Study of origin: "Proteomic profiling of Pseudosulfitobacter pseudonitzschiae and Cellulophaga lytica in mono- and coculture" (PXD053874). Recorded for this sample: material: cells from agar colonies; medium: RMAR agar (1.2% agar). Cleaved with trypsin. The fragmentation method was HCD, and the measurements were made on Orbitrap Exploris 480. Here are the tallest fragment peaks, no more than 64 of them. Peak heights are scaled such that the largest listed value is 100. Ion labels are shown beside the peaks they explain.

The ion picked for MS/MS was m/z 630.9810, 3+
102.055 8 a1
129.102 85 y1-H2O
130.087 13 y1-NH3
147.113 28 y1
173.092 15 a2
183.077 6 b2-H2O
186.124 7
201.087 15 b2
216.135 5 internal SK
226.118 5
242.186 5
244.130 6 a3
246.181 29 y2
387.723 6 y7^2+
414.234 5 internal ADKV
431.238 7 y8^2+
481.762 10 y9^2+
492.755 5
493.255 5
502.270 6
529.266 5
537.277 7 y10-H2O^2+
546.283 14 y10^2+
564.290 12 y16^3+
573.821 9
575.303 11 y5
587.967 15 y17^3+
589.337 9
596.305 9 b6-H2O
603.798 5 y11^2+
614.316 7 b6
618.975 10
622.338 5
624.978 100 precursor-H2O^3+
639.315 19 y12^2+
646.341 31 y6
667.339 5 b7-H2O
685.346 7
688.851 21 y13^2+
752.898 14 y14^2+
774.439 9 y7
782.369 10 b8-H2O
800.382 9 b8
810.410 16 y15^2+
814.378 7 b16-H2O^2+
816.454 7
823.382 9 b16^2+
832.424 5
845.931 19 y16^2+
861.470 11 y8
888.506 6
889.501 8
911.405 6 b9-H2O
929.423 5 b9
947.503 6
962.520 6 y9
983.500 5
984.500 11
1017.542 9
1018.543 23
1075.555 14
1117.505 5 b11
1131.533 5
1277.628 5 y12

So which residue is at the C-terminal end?
The residue is lysine (K).

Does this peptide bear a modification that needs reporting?
No, there is none to report.

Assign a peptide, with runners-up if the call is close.
EAADKVADETSKAAEEVK - 99%